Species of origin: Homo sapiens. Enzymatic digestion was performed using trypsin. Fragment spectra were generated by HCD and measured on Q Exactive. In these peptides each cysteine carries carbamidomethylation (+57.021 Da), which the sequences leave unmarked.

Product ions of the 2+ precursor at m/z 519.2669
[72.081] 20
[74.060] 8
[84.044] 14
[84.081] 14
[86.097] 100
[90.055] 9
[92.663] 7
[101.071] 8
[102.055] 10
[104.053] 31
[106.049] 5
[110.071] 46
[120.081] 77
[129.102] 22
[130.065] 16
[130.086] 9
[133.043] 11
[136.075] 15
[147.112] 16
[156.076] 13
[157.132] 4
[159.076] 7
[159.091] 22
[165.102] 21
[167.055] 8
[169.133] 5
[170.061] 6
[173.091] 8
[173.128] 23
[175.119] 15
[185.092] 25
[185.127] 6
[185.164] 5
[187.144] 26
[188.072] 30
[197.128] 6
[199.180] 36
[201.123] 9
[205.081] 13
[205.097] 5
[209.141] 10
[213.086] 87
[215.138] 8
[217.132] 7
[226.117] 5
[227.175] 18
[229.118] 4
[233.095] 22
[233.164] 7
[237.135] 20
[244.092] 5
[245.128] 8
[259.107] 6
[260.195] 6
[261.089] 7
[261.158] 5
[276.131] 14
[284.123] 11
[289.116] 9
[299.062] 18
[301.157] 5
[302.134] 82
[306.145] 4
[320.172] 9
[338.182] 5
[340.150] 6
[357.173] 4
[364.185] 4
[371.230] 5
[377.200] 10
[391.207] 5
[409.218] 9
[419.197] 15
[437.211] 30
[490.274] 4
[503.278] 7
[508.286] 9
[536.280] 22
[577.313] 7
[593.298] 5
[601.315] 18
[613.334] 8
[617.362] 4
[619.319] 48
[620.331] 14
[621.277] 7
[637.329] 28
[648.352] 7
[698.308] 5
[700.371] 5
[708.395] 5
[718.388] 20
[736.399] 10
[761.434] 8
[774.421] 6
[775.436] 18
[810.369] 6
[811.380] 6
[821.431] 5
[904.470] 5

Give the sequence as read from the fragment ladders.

The precursor is at m/z 519.2669, its charge is 2+, and its neutral mass is 1036.519 Da.

y series (read from the C-terminus; start 19.018, water plus a proton):
y1 90.055: +71.037 = A
y2 205.081: +115.026 = D
y3 302.134: +97.053 = P
y? 601.315: +299.181 = maybe L/I + W; order not shown
Last y ion to whole peptide (MH+): 436.21 = an unassigned stretch

b ladder, read from the N-terminal end, beginning with a proton (1.007):
b? 437.211: +436.204 = an unassigned stretch
b? 536.280: +99.069 = V
b? 637.329: +101.049 = T
b? 736.399: +99.070 = V
From the final b ion to the full peptide (MH+, water subtracted): 283.12 = maybe P + W; order not shown

The steps fix {436.204}VTVPDA, where a mass stands for residues that they leave open.

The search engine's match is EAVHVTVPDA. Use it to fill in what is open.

- EAVH: calculated 436.207, observed 436.204
Its calculated mass is 1036.519 Da, and the precursor gives 1036.519.

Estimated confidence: 99%
Peak identities: {"72.081": "imm(V)", "74.060": "imm(T)", "84.044": "imm(E-H2O)", "90.055": "y1+", "102.055": "a1+", "110.071": "imm(H)", "173.091": "a2+", "205.081": "y2+", "284.123": "y3-H2O+", "302.134": "y3+", "320.172": "int. HVT-H2O", "338.182": "int. HVT", "409.218": "a4+", "419.197": "b4-H2O+", "437.211": "b4+", "508.286": "a5+", "536.280": "b5+", "601.315": "y6+", "619.319": "b6-H2O+", "637.329": "b6+", "718.388": "b7-H2O+", "736.399": "b7+"}